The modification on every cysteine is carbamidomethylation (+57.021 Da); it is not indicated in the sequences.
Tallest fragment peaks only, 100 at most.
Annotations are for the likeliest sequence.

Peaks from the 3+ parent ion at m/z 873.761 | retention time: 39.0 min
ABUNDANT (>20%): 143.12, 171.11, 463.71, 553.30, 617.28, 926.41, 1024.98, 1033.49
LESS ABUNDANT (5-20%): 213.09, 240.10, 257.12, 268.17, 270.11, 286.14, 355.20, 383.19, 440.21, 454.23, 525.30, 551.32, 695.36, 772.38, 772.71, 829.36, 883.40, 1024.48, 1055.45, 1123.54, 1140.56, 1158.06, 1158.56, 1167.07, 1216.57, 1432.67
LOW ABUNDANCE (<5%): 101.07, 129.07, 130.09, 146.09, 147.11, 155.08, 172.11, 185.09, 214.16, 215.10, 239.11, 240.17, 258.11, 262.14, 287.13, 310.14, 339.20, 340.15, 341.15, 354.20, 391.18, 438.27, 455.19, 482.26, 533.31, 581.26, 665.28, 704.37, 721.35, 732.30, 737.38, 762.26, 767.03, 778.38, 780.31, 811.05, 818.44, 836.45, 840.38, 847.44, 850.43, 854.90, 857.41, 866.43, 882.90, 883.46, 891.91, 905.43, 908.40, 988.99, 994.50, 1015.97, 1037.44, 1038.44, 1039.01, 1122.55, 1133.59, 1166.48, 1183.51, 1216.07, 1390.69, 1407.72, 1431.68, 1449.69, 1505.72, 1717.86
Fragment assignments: y1 147.11; y2 262.14; y3 391.18; y5 617.28; y6 732.30; y7 829.36; y8 926.41; y8^2 463.71; y9 1055.45; y10 1183.51; y18^2 988.99; b11 1122.55; b16^2 847.44; y1-NH3 130.09; y8-H2O 908.40; y9-H2O 1037.44; y10-NH3 1166.48; internal PGL 268.17; internal DPG 270.11; internal AVD 286.14; internal PPD 310.14; internal GLPS 355.20; internal AVDP 383.19; internal PGLPSV 551.32; internal PPDPEE 665.28; imm Q 101.07; y9-H2O isotope 1038.44
Top candidate: CPSKAVDPGLPSVKQEPPDPEEDK
Confidence: probable, 90%
Modified residues: only the fixed ones; Bonds covered: 11 of 23; Protein: Methyl-CpG-binding domain protein 1 (MBD1, Q9UIS9); Residues: 525-548; Species: Homo sapiens; Observed mass: 2618.261 Da; Stretches of unproven order: C1-V6, D7-P11, S12-K14, P20-E21

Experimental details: This one is from Homo sapiens. Conditions of this sample: strain: U2OS; material: cells; extract: SUMO-modified peptides enriched; method: Q Exactive HF, fractionated; fraction: fraction 2. Fragmentation type: HCD.